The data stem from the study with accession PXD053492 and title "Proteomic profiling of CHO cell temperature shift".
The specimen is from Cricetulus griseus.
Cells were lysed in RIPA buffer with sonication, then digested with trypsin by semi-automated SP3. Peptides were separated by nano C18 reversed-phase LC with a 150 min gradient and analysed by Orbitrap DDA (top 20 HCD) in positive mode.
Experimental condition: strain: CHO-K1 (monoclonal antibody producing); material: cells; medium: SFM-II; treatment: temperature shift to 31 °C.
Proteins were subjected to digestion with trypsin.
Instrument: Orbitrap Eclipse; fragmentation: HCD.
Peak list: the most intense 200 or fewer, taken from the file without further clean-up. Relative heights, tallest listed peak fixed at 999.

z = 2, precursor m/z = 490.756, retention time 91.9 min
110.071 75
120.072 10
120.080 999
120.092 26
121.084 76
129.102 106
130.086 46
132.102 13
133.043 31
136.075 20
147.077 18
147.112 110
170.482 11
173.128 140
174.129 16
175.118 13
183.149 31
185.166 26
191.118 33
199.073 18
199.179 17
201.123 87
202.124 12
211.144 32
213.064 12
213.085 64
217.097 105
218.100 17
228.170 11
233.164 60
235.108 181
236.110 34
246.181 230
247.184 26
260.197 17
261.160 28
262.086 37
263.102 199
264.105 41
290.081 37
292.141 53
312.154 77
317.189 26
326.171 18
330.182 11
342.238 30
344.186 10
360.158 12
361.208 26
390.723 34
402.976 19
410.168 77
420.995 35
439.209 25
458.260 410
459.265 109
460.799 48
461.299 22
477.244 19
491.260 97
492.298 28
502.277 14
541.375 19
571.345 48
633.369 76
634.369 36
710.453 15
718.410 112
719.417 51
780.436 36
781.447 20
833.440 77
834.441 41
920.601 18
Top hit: FDFIPDVK (high)
Modified residues: none | Molecular formula: C48H69N9O13 | Share of listed intensity explained: 69% | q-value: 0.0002 | Peptide ends: one end was not made by the enzyme | Residues the ladder does not order: none
Peak labels: 120.080: imm F | 121.084: imm F M+1 | 129.102: y1-18 | 130.086: y1-17 | 147.112: y1 | 183.149: int. IP-28 | 211.144: int. IP | 213.085: int. PD | 228.170: y2-18 | 233.164: int. FI-28 | 235.108: a2 | 236.110: a2 M+1 | 246.181: y2 | 247.184: y2 M+1 | 261.160: int. FI | 263.102: b2 | 264.105: b2 M+1 | 312.154: int. PDV | 326.171: int. IPD | 361.208: y3 | 410.168: b3 | 458.260: y4 | 459.265: y4 M+1 | 571.345: y5 | 718.410: y6 | 719.417: y6 M+1 | 833.440: y7 | 834.441: y7 M+1